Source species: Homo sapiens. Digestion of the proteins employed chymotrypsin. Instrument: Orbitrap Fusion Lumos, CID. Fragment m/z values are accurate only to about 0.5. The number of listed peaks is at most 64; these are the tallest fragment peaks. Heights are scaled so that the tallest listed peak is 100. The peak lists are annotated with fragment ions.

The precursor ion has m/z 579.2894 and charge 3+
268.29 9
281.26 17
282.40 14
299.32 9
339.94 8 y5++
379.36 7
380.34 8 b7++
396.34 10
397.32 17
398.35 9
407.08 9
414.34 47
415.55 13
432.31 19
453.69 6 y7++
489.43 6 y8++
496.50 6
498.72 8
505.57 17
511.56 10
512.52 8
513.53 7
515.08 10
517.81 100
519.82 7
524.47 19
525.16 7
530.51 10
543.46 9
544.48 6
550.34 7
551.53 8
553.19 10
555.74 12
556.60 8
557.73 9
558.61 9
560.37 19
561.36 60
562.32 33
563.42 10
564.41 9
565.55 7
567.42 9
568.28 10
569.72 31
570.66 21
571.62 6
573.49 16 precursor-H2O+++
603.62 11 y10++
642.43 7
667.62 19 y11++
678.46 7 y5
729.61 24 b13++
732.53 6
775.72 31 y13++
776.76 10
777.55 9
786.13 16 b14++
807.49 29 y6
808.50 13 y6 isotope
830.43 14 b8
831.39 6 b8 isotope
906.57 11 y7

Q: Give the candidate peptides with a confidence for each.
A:
#1 ADSEKNNAVEDRKLF (prob. 0.99)

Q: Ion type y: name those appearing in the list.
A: y5, y6, y7, y8, y10, y11 and y13.

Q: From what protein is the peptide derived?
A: CUGBP Elav-like family member 1 (CELF1, Q92879), residues 97 to 111.

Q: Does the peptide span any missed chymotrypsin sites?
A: 1 missed: after L14.

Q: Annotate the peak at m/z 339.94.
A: That peak, m/z 339.94, is y5++: the last 5 residues (DRKLF), charge 2+.